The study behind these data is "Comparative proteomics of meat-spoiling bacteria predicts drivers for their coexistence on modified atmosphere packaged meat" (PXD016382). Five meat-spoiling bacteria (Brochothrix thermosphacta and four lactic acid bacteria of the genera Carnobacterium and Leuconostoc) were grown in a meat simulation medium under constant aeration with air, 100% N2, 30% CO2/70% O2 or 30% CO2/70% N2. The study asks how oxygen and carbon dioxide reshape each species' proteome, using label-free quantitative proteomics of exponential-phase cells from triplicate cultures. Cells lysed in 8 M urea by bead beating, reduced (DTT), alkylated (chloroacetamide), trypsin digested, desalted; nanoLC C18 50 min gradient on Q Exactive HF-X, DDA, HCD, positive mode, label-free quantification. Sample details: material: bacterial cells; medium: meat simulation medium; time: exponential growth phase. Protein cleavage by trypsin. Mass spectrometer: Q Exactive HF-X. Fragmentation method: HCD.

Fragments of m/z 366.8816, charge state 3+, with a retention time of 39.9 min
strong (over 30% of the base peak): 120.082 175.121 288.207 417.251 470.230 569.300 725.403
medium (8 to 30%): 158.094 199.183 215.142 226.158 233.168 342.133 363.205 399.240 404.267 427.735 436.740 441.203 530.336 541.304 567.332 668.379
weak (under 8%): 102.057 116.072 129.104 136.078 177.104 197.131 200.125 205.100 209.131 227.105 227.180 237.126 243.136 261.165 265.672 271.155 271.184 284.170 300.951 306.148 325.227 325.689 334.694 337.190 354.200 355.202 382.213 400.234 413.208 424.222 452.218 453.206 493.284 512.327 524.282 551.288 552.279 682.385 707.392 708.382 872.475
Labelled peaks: 175.121 is y(1) +R, 288.207 is y(2) +I, 417.251 is y(3) +E, 530.336 is y(4) +L, 265.672 is y(4)^2+, 226.158 is b(2) +KP, 355.202 is b(3) +E, 470.230 is b(4) +D, 569.300 is b(5) +V, 682.385 is b(6) +L, 158.094 is y(1)-NH3, 399.240 is y(3)-H2O, 200.125 is y(3)-H2O^2+, 512.327 is y(4)-H2O, 209.131 is b(2)-NH3, 337.190 is b(3)-H2O, 452.218 is b(4)-H2O, 453.206 is b(4)-NH3, 227.105 is b(4)-NH3^2+, 551.288 is b(5)-H2O, 552.279 is b(5)-NH3, 541.304 is a(5), 215.142 is internal LE-CO, 243.136 is internal LE, 342.133 is internal PED, 441.203 is internal PEDV, 102.057 is imm(E)
Proposed peptide: KPEDVLEIR
Probability: 99%
Formula: C48H83N13O16; Calculated monoisotopic mass: 1097.6081 Da; Error: +13.5 ppm; Precursor neutral mass: 1097.623 Da; Residues the ladder does not order: K1-P2
Likely co-fragmented peptide: ILFGTYTKR/3 at m/z 366.88, with 227.180 is b(2), 404.267 is y(3), 567.332 is y(4), 668.379 is y(5), 725.403 is y(6), 872.475 is y(7)